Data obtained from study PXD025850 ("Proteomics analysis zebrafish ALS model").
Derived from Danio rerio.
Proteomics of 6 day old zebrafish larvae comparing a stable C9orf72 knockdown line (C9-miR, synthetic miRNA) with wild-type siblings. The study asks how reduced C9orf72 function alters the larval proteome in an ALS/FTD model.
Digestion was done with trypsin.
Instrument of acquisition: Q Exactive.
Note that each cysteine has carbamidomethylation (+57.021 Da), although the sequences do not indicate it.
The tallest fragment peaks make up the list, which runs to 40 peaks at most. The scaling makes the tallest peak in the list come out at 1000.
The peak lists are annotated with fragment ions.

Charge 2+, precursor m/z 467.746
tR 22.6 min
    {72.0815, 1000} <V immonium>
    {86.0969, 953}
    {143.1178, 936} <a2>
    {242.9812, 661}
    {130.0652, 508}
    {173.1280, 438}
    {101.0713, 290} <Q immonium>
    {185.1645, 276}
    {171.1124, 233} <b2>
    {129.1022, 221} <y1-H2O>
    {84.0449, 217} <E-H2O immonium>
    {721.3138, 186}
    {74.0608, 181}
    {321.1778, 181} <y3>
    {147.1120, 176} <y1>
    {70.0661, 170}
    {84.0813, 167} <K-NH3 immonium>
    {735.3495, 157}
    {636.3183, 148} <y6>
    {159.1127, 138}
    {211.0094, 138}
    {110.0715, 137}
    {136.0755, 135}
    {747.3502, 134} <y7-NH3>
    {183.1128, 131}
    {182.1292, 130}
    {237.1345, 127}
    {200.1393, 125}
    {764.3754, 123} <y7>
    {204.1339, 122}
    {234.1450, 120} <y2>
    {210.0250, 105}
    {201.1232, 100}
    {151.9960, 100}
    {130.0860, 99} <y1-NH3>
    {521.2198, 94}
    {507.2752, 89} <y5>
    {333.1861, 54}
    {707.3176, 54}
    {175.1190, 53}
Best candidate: AVQESVSSK (confidence 99%)
Formula: C38H67N11O16 | Explained intensity: 44% | Source protein: Titin isoform X1 (ttn.2, A0AC58GHF7) | Residues: 31620-31628 | Protein's organism: Danio rerio | Measured neutral mass: 933.477 Da